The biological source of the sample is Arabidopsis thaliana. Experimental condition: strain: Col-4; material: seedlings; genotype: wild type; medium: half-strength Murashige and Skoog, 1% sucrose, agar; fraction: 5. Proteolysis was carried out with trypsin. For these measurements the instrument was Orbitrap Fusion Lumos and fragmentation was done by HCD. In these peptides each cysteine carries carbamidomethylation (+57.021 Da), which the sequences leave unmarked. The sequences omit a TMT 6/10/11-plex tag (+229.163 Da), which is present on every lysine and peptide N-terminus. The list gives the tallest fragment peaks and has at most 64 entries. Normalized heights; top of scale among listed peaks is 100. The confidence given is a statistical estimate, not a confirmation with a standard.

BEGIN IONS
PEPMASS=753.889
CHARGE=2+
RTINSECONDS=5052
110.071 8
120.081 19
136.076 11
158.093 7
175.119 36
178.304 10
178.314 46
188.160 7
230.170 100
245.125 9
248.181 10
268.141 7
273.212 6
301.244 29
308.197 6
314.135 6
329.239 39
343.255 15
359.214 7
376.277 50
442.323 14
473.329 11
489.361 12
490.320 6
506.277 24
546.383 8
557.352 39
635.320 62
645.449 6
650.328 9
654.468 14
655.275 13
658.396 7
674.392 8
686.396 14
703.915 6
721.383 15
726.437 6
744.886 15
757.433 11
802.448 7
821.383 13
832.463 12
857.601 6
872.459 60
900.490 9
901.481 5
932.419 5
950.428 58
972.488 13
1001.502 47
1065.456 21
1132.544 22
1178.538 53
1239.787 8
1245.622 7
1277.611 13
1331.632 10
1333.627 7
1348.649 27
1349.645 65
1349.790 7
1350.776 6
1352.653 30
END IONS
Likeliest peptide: VLDEADEMLSR
Match confidence: confident, 99%
PTMs: only the fixed ones
Formula: C60[13C]4H108N15[15N]O23S
Matched intensity: 56%
Specificity: one end was not made by the enzyme
Residues whose order the peaks leave open: none
Peak assignments: 230.170 = cleaved tag | 635.320 = y(5) | 872.459 = b(6) | 950.428 = y(8) | 1178.538 = y(10) | 1001.502 = b(7) | 329.239 = b(1) | 557.352 = b(3) | 175.119 = y(1) | 301.244 = a(1) | 506.277 = y(4) | 1132.544 = b(8) | 1065.456 = y(9) | 744.886 = precursor-H2O++ | 442.323 = b(2) | 686.396 = b(4) | 821.383 = y(7) | 757.433 = b(5) | 245.125 = y(2)-NH3 | 158.093 = y(1)-NH3 | 1245.622 = b(9) | 658.396 = a(4) | 932.419 = y(8)-H2O